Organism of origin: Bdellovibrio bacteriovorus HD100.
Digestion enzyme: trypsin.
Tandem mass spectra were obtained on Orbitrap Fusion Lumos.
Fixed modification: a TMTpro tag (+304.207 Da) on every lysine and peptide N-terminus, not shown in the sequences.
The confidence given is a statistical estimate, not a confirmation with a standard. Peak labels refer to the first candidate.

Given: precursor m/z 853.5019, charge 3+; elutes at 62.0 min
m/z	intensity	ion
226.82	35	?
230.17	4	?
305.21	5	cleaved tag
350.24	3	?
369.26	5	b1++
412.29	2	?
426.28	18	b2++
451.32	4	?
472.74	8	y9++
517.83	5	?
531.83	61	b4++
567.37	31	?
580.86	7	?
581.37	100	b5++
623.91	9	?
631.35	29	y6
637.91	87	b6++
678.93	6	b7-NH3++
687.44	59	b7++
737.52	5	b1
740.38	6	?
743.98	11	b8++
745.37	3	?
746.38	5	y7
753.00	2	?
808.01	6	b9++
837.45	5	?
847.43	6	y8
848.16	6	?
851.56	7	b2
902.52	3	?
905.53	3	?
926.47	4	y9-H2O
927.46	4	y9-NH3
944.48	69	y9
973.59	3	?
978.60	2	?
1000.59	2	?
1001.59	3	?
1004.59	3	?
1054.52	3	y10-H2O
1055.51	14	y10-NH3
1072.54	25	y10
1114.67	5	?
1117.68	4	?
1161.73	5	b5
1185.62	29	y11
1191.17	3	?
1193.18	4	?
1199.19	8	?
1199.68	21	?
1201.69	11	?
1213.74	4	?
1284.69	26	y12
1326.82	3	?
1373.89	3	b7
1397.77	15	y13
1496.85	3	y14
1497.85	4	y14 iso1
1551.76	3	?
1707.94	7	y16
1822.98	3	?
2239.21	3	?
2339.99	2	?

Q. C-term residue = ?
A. Arginine [R].

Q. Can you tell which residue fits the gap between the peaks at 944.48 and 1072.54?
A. A residue mass of 128.06, that of glutamine (Q), matches the observed gap of 128.06.

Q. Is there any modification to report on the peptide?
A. No modification to report.

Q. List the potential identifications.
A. KNPNVIVIQPTDNSALAR
P(correct): 0.99

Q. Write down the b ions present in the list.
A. b1, b2, b4, b5, b6, b7, b8 and b9.

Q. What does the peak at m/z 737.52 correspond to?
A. m/z 737.52 is assigned as b1, that is, the first residue (K), charge 1+.

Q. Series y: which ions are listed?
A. y6, y7, y8, y9, y10, y11, y12, y13, y14 and y16.